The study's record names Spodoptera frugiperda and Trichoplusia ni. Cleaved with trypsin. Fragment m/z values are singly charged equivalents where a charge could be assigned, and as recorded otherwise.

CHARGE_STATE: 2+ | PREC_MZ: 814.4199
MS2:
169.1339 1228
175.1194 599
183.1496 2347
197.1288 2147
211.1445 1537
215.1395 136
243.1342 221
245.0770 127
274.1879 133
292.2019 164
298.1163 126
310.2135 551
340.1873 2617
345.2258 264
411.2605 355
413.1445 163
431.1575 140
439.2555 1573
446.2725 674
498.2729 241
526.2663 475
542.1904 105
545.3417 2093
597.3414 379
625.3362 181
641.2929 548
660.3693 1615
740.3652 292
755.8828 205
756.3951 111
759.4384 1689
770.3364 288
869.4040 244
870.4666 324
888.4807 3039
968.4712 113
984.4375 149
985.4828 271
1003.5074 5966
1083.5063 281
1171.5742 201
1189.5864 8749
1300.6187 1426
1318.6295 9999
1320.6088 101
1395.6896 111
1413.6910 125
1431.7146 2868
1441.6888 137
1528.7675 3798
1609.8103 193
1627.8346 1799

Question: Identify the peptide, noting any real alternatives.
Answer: VPIEWDEVDVTAVR, probability 0.99

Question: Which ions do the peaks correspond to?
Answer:
169.13,a2
175.12,y1
183.15,internal PI-CO
197.13,b2
211.14,internal PI
215.14,internal IE-CO
243.13,internal IE
245.08,internal DE
274.19,y2
292.20,b3-H2O
310.21,b3
340.19,internal PIE
345.23,y3
411.26,a4
413.14,internal EWD-H2O
431.16,internal EWD
439.26,b4
446.27,y4
526.27,internal PIEW
545.34,y5
597.34,a5
625.34,b5
641.29,internal PIEWD
660.37,y6
740.37,b6
755.88,y13-H2O^2
759.44,y7
770.34,internal PIEWDE
869.40,b7
870.47,y8-H2O
888.48,y8
968.47,b8
1003.51,y9
1083.51,b9
1171.57,y10-H2O
1189.59,y10
1300.62,y11-H2O
1318.63,y11
1431.71,y12
1528.77,y13
1627.83,precursor

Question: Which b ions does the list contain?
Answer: b2, b3, b4, b5, b6, b7, b8 and b9.

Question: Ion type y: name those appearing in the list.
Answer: y1, y2, y3, y4, y5, y6, y7, y8, y9, y10, y11, y12 and y13.

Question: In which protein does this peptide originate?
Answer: Isocitrate dehydrogenase [NAD] subunit, mitochondrial (SFRICE_015578, A0A2H1W2T3, Spodoptera frugiperda), residues 92 to 105 (shared; other genes: 2).